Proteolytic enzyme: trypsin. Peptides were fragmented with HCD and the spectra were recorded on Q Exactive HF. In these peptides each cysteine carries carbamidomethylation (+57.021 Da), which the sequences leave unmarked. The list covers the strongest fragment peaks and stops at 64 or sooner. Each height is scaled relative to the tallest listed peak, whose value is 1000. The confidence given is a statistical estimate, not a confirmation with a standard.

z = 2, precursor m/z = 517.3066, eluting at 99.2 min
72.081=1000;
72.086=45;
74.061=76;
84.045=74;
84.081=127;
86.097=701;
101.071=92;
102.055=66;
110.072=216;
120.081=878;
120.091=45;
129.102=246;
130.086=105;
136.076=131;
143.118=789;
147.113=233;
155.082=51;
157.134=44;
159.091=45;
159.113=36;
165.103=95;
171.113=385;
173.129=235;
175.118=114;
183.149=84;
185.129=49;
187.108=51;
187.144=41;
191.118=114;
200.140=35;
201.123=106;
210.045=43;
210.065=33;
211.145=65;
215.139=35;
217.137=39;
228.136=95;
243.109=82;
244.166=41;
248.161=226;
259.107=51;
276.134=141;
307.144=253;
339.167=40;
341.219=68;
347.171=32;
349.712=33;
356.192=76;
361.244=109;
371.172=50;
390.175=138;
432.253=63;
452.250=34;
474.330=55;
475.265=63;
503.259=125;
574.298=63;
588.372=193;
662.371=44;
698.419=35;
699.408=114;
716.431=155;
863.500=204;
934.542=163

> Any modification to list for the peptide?
No.

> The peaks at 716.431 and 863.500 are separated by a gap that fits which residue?
The residue mass of phenylalanine (F) is 147.068, which matches the gap of 147.069.

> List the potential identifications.
VAFQNLITK [99%]

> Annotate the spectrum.
72.081 Imm-V
74.061 Imm-T
84.045 Imm-Q-17
84.081 Imm-K-17
86.097 Imm-L/I
101.071 Imm-Q
120.081 Imm-F
129.102 y1-18
130.086 y1-17
143.118 a2
147.113 y1
171.113 b2
187.144 int IT-28
200.140 int NL-28
215.139 int IT
228.136 int NL
243.109 int QN
248.161 y2
276.134 int FQ
341.219 int NLI
347.171 int AFQ
349.712 y6-18^2+
356.192 int QNL
361.244 y3
390.175 int FQN
432.253 y7^2+
474.330 y4
503.259 int FQNL
588.372 y5
698.419 y6-18
699.408 y6-17
716.431 y6
863.500 y7
934.542 y8

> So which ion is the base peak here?
m/z 72.081 is Imm-V: the immonium ion of valine.

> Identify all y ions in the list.
y1, y2, y3, y4, y5, y6, y7 and y8.

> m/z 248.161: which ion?
The ion at m/z 248.161 is y2, corresponding to the last 2 residues (TK), charge 1+.